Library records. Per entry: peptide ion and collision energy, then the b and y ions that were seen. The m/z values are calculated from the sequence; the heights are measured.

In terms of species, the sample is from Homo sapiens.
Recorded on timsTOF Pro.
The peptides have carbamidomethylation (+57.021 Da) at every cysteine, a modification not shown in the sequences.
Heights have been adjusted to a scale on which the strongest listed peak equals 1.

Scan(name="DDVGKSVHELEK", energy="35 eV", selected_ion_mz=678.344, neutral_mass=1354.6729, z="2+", masses=[276.16, 389.24, 1080.53, 838.41, 967.45, 387.15, 1209.57, 518.28, 841.44], heights=[1.00, 0.91, 0.80, 0.66, 0.55, 0.36, 0.32, 0.29, 0.12], label=["y2", "y3", "b10", "b8", "b9", "b4", "b11", "y4", "y7"])

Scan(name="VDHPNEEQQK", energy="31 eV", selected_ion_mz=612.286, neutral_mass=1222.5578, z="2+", masses=[403.23, 352.16, 872.41, 949.40, 563.26, 1077.46, 821.34, 775.36, 1124.50, 449.21, 532.27, 692.30, 275.17, 661.32], heights=[1.00, 0.99, 0.83, 0.83, 0.66, 0.53, 0.37, 0.33, 0.32, 0.27, 0.26, 0.21, 0.12, 0.11], label=["y3", "b3", "y7", "b8", "b5", "b9", "b7", "y6", "y9", "b4", "y4", "b6", "y2", "y5"])

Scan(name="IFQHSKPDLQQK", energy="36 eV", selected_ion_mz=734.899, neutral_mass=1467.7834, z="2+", masses=[389.22, 275.17, 613.31, 741.40, 403.23, 728.39, 526.28, 516.31, 1194.63, 943.52, 953.48], heights=[1.00, 0.88, 0.86, 0.75, 0.74, 0.74, 0.69, 0.49, 0.35, 0.17, 0.17], label=["b3", "y2", "b5", "b6", "y3", "y6", "b4", "y4", "b10", "y8", "b8"])